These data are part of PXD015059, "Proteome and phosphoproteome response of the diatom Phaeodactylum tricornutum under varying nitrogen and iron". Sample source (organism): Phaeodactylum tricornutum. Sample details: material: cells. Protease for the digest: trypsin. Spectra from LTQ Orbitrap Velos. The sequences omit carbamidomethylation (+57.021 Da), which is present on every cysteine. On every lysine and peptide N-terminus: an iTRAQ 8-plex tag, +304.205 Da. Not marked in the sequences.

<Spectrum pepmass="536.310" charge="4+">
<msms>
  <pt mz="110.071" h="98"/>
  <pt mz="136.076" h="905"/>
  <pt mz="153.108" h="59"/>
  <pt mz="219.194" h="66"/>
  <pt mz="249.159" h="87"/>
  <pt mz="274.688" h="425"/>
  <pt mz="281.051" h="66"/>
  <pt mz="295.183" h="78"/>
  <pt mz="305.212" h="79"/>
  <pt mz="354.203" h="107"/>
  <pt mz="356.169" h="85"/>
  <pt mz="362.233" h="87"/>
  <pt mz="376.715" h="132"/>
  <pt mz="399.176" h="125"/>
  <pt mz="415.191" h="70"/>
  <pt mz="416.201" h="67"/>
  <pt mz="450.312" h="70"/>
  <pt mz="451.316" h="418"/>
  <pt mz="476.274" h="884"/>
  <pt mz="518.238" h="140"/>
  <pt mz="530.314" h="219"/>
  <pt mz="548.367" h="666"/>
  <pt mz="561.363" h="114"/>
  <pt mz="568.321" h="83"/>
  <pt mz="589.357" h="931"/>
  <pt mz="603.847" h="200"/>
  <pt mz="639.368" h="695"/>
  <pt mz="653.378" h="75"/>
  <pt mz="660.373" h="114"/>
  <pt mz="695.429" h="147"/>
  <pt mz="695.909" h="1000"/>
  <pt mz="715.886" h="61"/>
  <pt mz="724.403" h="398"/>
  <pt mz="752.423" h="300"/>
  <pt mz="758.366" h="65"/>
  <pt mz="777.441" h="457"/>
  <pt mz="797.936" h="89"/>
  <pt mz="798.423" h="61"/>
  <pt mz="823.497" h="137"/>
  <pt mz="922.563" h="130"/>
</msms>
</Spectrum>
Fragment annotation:
ion	m/z
y1 +K	451.32
y2 +P	548.37
y2²⁺	274.69
y4 +QF	823.50
y5 +V	922.56
y6²⁺ +H	530.31
y7²⁺ +F	603.85
y8²⁺ +A	639.37
y9²⁺ +I	695.91
y10²⁺ +Y	777.44
b1 +G	362.23
b2 +N	476.27
b3 +L	589.36
b4 +Y	752.42
b9²⁺	660.37
b10²⁺ +Q	724.40
b11²⁺ +F	797.94
b10-NH3²⁺	715.89
a3	561.36
AFH internal	356.17
immonium H	110.07
immonium Y	136.08
intact tag	305.21
Candidate sequences:
* GNLYIAFHVQFPK (confidence 0.99)
Modifications: only the fixed ones; Elemental formula: C89[13C]14H156N24[15N]2O23; Intensity explained: 85%; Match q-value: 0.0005; Protein match: Chaperone DnaJ C-terminal domain-containing protein (PTTT1_LOCUS18013, A0A8J9X2M7); Protein's organism: Phaeodactylum tricornutum